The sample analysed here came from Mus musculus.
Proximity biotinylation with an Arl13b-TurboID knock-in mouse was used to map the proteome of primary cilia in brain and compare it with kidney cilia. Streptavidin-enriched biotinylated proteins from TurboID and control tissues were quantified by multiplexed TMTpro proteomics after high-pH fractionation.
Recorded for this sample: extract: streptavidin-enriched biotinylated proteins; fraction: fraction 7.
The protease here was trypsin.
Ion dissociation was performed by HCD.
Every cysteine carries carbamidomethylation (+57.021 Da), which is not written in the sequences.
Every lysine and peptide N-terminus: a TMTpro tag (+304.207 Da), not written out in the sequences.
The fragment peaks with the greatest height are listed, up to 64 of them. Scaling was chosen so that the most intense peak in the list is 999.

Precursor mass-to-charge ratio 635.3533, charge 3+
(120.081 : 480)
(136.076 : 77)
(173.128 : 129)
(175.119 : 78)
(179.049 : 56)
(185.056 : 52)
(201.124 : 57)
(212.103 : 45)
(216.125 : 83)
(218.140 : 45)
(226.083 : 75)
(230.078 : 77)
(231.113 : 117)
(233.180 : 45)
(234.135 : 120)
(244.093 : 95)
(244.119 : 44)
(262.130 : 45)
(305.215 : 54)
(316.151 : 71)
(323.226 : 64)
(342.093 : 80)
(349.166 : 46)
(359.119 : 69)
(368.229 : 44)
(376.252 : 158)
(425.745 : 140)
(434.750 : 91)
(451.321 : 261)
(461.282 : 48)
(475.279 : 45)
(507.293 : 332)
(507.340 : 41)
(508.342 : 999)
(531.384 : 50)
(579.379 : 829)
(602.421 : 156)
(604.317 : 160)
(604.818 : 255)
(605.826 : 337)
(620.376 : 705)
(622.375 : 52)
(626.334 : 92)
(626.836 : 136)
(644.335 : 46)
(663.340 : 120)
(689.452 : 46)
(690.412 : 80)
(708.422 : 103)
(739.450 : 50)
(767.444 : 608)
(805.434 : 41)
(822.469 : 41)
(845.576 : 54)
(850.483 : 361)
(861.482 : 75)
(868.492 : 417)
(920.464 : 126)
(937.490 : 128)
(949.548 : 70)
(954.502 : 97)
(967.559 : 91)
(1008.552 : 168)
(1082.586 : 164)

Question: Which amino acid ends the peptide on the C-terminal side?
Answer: Lysine, symbol K.

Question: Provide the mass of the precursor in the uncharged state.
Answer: 1903.038 Da, where the mass equals 3 times (m/z − 1.00728).

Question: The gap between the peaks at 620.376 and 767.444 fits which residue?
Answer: The gap comes to 147.068. The residue that fits is phenylalanine (F), residue mass 147.068.

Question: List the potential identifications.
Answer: AMLFTVDNEAGK
Conf.: confident

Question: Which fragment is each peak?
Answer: imm. F at 120.081, internal TV-CO at 173.128, internal TV at 201.124, internal NE-H2O at 226.083, internal DN at 230.078, internal NE at 244.093, cleaved tag at 305.215, internal TVD at 316.151, internal DNE at 359.119, b1 at 376.252, y1 at 451.321, b2 at 507.293, y2 at 508.342, y3 at 579.379, b3 at 620.376, y4-H2O at 690.412, y4 at 708.422, a4 at 739.450, b4 at 767.444, y5-NH3 at 805.434, y5 at 822.469, b5-H2O at 850.483, b5 at 868.492, y6-NH3 at 920.464, y6 at 937.490, b6-H2O at 949.548, b6 at 967.559, b7 at 1082.586

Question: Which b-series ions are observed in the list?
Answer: b1, b2, b3, b4, b5, b6 and b7.

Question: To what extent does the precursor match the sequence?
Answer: m/z (calc) = 635.3530; error = +0.5 ppm.

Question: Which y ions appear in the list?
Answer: y1, y2, y3, y4, y5 and y6.

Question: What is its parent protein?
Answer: Alanine--tRNA ligase, cytoplasmic (Aars1, Q8BGQ7), residues 887 to 898.